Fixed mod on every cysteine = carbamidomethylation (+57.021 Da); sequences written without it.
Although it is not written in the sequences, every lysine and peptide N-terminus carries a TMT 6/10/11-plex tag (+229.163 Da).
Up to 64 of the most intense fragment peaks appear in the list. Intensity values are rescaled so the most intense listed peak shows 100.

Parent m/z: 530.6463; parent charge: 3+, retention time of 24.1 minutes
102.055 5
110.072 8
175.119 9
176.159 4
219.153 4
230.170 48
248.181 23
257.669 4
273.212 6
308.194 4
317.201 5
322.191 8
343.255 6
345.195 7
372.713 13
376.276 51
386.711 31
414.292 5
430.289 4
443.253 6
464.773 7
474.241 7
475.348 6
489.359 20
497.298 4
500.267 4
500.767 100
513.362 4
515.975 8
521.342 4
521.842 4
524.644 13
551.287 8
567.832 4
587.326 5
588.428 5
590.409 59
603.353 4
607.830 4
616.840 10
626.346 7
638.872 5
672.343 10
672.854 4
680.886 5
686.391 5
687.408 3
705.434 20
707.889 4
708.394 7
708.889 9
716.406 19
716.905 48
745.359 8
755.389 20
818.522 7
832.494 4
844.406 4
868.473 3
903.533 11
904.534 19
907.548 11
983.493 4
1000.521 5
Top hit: QREEIDTLK
Confidence: 99%
PTMs: only the fixed ones; Formula: C63[13C]8H122N16[15N]2O22; Share of listed intensity explained: 55%; Cleavages seen: 7 of 8; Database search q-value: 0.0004; Protein's organism: Mus musculus; Observed mass: 1588.917 Da
Fragment assignments:
* 376.276 = y1
* 489.359 = y2
* 590.409 = y3
* 705.434 = y4
* 818.522 = y5
* 257.669 = b2++
* 322.191 = b3++
* 386.711 = b4++
* 443.253 = b5++
* 1000.521 = b6
* 500.767 = b6++
* 551.287 = b7++
* 607.830 = b8++
* 497.298 = b2-NH3
* 626.346 = b3-NH3
* 755.389 = b4-NH3
* 868.473 = b5-NH3
* 983.493 = b6-NH3
* 524.644 = parent-H2O+++
* 102.055 = immonium E
* 230.170 = intact tag

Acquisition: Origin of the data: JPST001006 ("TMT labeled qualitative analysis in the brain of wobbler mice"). organism=Mus musculus. Brain proteins digested, TMT-labelled, pooled, high-pH reversed-phase fractionated; LC-MS/MS on Q Exactive. Sample details: material: brain; tmt mix: wobbler and wild type; fraction: 5. enzyme=trypsin. The data come from Q Exactive.